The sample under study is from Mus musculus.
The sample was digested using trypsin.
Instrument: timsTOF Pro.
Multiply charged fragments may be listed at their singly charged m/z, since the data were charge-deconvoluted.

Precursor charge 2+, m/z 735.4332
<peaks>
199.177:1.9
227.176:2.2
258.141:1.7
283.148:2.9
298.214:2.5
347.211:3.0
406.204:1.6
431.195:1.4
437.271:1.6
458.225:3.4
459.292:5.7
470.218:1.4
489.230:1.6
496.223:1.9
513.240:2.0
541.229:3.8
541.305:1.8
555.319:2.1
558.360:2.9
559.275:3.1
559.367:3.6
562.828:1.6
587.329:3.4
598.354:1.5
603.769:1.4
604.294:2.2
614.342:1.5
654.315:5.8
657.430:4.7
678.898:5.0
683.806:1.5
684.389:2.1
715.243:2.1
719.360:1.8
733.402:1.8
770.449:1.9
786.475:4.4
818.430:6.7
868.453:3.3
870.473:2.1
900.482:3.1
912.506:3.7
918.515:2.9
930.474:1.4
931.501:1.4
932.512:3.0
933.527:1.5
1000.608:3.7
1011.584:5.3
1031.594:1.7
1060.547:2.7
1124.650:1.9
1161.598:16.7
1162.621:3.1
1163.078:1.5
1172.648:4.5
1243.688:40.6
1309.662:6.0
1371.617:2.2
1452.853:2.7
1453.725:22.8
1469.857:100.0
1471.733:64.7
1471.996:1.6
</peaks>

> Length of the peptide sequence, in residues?
A total of 13 residues.

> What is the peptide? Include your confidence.
#1 IIAGDK(hib)EVVIAQK	90%

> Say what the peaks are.
  459.292 y4
  558.360 y5
  657.430 y6
  786.475 y7
  1000.608 y8
  1172.648 y10
  1243.688 y11
  678.898 y12(2+)
  227.176 b2
  298.214 b3
  684.389 b6
  912.506 b8
  1011.584 b9
  1124.650 b10
  562.828 b10(2+)
  598.354 b11(2+)
  258.141 y2-NH3
  199.177 a2
  1469.857 precursor
  458.225 int AGDK(hib)

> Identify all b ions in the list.
b2, b3, b6, b8, b9, b10 and b11.

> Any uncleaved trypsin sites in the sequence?
No, none.

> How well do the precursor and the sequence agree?
Calculation gives m/z 735.4323, hence an error of +1.2 ppm.

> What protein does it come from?
Protein transport protein Sec31A (Sec31a, Q3UPL0), residues 106 to 118.